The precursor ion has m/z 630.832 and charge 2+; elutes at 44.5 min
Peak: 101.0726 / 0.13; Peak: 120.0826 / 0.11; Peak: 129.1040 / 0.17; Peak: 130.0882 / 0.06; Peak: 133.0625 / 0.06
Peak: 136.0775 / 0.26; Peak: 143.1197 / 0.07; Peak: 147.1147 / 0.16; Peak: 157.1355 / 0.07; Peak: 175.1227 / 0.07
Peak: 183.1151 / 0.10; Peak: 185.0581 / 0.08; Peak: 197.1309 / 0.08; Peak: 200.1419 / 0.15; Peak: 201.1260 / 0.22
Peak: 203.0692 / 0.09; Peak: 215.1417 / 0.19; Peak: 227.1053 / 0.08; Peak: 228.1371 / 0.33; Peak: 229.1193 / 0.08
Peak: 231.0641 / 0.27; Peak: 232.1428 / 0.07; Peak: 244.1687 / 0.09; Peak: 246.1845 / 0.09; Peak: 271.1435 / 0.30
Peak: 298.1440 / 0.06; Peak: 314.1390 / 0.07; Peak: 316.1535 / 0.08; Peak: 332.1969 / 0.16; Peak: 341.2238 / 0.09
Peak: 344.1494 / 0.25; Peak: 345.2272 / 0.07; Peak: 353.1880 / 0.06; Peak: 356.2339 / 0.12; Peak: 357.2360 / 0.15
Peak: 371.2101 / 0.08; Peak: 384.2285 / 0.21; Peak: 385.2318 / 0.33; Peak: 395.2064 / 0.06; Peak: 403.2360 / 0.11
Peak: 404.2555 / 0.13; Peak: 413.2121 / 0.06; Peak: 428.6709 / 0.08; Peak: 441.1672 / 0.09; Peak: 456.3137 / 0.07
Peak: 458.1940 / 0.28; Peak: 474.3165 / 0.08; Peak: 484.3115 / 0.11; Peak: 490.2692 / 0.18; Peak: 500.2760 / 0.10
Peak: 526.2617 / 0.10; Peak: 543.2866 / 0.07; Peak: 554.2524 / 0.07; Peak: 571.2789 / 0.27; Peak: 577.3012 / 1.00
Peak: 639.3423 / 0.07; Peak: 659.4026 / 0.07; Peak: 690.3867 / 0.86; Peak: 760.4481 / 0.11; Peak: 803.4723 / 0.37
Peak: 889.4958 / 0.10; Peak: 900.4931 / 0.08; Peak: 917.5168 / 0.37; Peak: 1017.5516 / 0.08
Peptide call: DDLNLISSAGQK
Chance of being right: 99%
Calculated monoisotopic mass: 1259.6357 Da
Intensity explained: 60%
Bond coverage: 9 of 11
Stretches of unproven order: G10-Q11
Marked peaks: y1 at 147.1147 | y3 at 332.1969 | y4 at 403.2360 | y5 at 490.2692 | y6 at 577.3012 | y7 at 690.3867 | y8 at 803.4723 | y9 at 917.5168 | b2 at 231.0641 | b3 at 344.1494 | b4 at 458.1940 | b5 at 571.2789 | y1-H2O at 129.1040 | y1-NH3 at 130.0882 | y9-NH3 at 900.4931 | b4-NH3 at 441.1672 | b5-NH3 at 554.2524 | a2 at 203.0692 | a3 at 316.1535 | a5 at 543.2866 | int(IS-H2O) at 183.1151 | int(LN-CO) at 200.1419 | int(IS) at 201.1260 | int(LN) at 228.1371 | int(DL) at 229.1193 | int(LNL) at 341.2238 | Imm-Q at 101.0726

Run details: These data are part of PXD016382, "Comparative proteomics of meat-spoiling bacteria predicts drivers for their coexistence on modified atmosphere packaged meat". The sample was digested using trypsin. Instrument: Q Exactive HF-X; fragmentation: HCD.